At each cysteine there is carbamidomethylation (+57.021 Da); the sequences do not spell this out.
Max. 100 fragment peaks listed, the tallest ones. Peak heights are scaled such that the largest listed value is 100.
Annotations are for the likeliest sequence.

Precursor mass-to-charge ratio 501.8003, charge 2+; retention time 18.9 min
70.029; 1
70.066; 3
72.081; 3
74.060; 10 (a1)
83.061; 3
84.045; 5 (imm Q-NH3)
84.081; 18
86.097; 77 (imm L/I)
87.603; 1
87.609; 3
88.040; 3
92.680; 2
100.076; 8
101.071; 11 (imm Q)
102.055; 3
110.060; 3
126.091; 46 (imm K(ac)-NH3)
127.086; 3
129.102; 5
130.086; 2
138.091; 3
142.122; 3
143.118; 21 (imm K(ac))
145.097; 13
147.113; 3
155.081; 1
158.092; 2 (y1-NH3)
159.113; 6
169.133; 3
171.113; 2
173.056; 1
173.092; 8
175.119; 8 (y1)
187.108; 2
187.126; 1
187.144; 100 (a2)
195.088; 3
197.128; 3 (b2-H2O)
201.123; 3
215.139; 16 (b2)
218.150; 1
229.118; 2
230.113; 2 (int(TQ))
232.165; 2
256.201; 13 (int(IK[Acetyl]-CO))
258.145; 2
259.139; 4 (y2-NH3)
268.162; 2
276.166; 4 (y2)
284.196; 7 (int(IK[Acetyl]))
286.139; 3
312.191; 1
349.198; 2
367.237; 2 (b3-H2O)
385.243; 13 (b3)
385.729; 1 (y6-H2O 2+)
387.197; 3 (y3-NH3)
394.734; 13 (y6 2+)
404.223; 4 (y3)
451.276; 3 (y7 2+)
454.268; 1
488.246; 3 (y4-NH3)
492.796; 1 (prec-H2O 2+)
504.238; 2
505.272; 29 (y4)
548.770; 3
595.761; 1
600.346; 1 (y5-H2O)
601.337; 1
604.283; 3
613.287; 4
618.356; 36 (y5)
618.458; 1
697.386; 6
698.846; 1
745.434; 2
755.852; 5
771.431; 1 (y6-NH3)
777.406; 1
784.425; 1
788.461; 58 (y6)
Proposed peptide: TIK[Acetyl]ITQTR
Estimated probability: 90%
Molecular formula: C43H79N13O14 | Bond coverage: 7 of 7 | Neutral mass: 1001.586 Da

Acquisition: The sample: method: data-dependent acquisition. Protein digestion was performed with trypsin. Fragment ions were generated by HCD.